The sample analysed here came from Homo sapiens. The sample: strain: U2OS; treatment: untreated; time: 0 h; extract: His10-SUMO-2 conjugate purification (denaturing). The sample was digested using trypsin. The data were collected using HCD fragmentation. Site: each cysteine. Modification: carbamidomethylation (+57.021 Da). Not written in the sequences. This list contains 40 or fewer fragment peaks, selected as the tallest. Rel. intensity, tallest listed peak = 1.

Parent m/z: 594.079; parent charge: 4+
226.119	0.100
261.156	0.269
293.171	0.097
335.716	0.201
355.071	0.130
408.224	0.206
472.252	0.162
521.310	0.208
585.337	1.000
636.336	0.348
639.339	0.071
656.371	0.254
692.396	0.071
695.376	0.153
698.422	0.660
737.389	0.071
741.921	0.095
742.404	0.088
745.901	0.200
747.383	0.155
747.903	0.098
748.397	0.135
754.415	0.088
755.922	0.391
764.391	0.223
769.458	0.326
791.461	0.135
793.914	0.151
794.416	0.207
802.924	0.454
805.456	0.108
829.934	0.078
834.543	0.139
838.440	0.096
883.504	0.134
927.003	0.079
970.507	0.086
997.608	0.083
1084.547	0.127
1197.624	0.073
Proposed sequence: LSRIDIANTLREQVQDLFNK
Confidence in the match: 99%
Mods: none; Calculated mass: 2372.2812 Da; Bond coverage: 11 of 19; Protein's organism: Homo sapiens; Precursor neutral mass: 2372.287 Da
Marked peaks: {"y2": 261.156, "y3": 408.224, "y4": 521.310, "y5": 636.336, "y6": 764.391, "y11++": 695.376, "y12++": 745.901, "y13++": 802.924, "y14++": 838.440, "b5": 585.337, "b5++": 293.171, "b6": 698.422, "b7": 769.458, "b8": 883.504, "b13++": 755.922, "b14++": 805.456, "b16++": 927.003, "y12-NH3++": 737.389, "y13-H2O++": 793.914, "y13-NH3++": 794.416, "y14-NH3++": 829.934, "int SRID": 472.252}